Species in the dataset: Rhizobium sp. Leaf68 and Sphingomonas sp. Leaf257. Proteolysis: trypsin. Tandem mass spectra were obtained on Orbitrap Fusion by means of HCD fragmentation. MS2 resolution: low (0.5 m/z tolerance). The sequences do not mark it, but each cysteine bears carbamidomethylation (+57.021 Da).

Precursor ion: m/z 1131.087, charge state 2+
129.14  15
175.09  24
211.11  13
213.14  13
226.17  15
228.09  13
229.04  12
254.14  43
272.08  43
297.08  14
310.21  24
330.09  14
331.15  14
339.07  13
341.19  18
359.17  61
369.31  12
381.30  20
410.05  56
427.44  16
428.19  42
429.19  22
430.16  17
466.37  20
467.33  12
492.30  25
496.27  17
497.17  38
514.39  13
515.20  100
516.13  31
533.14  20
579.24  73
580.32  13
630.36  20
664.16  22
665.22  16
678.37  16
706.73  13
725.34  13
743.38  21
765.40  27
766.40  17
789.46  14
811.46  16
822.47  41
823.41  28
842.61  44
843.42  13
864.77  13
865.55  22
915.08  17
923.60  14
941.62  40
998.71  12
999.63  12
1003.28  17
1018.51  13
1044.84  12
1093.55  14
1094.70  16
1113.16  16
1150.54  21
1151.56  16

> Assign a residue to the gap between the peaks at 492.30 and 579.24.
Spacing 86.94 -> serine (S), residue mass 87.03.

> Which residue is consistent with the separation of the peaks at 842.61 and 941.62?
For a gap of 99.01, the match is valine (V), with residue mass 99.07.

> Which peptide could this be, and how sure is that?
[Acetyl]-ASASSSPLVVGIGGTIGSVSSTER
Estimated probability: 99%

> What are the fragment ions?
y1 = 175.09 | y4 = 492.30 | y5 = 579.24 | y6 = 678.37 | y7 = 765.40 | y8 = 822.47 | y11 = 1093.55 | y12 = 1150.54 | b3 = 272.08 | b4 = 359.17 | b6 = 533.14 | b7 = 630.36 | b8 = 743.38 | b9 = 842.61 | b10 = 941.62 | y10-18 = 1018.51 | b3-18 = 254.14 | b4-18 = 341.19 | b5-18 = 428.19 | b6-18 = 515.20 | b8-18 = 725.34 | b6-18 M+1 = 516.13 | y5 M+1 = 580.32 | y7 M+1 = 766.40 | y8 M+1 = 823.41 | b9 M+1 = 843.42 | y12 M+1 = 1151.56

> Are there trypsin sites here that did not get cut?
The peptide contains none.

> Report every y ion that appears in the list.
y1, y4, y5, y6, y7, y8, y11 and y12.